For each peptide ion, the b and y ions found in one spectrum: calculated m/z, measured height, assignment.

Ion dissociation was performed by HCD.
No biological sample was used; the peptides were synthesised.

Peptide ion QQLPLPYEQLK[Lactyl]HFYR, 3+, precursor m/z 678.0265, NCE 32
> 175.119(21) y1+
> 243.129(2) y3++
> 257.124(15) b2+
> 311.658(5) y4++
> 338.182(9) y2+
> 370.208(5) b3+
> 411.716(4) y5++
> 468.259(5) y6++
> 485.251(16) y3+
> 532.288(5) y7++
> 580.345(1) b5+
> 596.809(3) y8++
> 622.310(19) y4+
> 677.398(1) b6+
> 678.341(100) y9++
> 705.885(1) b11++
> 726.867(56) y10++
> 783.409(8) y11++
> 822.426(13) y5+
> 831.936(20) y12++
> 840.461(1) b7+
> 847.949(1) b13++
> 888.478(10) y13++
> 929.480(1) b14++
> 935.510(8) y6+
> 1063.568(7) y7+
> 1192.611(10) y8+
> 1210.647(1) b10+
> 1355.674(2) y9+
> 1452.727(10) y10+
> 1565.811(1) y11+

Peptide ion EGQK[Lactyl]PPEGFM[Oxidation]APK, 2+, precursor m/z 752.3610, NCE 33
> 147.113(12) y1+
> 244.166(6) y2+
> 315.130(14) b3+
> 315.203(3) y3+
> 446.715(5) y8++
> 462.238(2) y4+
> 495.242(23) y9++
> 515.246(13) b4+
> 595.300(4) y10++
> 666.328(8) y6+
> 795.371(2) y7+
> 892.423(21) y8+
> 895.416(3) b8+
> 989.476(100) y9+
> 1189.592(4) y10+

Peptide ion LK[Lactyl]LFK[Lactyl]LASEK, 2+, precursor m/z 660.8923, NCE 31
> 147.113(22) y1+
> 276.155(11) y2+
> 314.207(100) b2+
> 363.187(24) y3+
> 427.292(21) b3+
> 434.225(23) y4+
> 444.284(3) b6++
> 504.292(7) y8++
> 547.309(30) y5+
> 574.360(4) b4+
> 604.350(9) y9++
> 747.425(32) y6+
> 774.476(5) b5+
> 887.560(4) b6+
> 894.493(57) y7+
> 1007.577(99) y8+
> 1207.693(9) y9+

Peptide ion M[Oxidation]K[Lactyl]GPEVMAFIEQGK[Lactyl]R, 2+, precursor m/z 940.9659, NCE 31
> 175.119(52) y1+
> 348.159(11) b2+
> 375.235(100) y2+
> 405.180(9) b3+
> 431.196(1) b7++
> 475.259(3) y7++
> 502.233(6) b4+
> 560.315(12) y4+
> 576.297(3) y9++
> 596.791(1) b10++
> 661.312(7) b11++
> 689.358(8) y5+
> 690.353(2) y11++
> 802.442(7) y6+
> 949.510(10) y7+
> 1020.547(12) y8+
> 1151.588(23) y9+
> 1192.574(1) b10+
> 1250.656(5) y10+
> 1321.617(1) b11+
> 1449.675(1) b12+
> 1476.752(6) y12+
> 1533.773(8) y13+

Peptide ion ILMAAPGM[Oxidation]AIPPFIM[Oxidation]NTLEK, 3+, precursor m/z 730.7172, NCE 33
> 147.113(29) y1+
> 227.175(62) b2+
> 276.155(10) y2+
> 358.216(9) b3+
> 429.253(9) b4+
> 500.290(13) b5+
> 554.789(19) y9++
> 603.315(100) y10++
> 604.330(29) y5+
> 654.364(11) b7+
> 801.400(26) b8+
> 872.437(17) b9+
> 1108.571(11) y9+
> 1205.623(96) y10+

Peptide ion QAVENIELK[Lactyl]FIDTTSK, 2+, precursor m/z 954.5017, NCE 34
> 147.113(41) y1+
> 234.145(50) y2+
> 335.193(34) y3+
> 436.240(66) y4+
> 551.267(100) y5+
> 664.351(68) y6+
> 811.420(62) y7+
> 1011.536(58) y8+
> 1124.620(33) y9+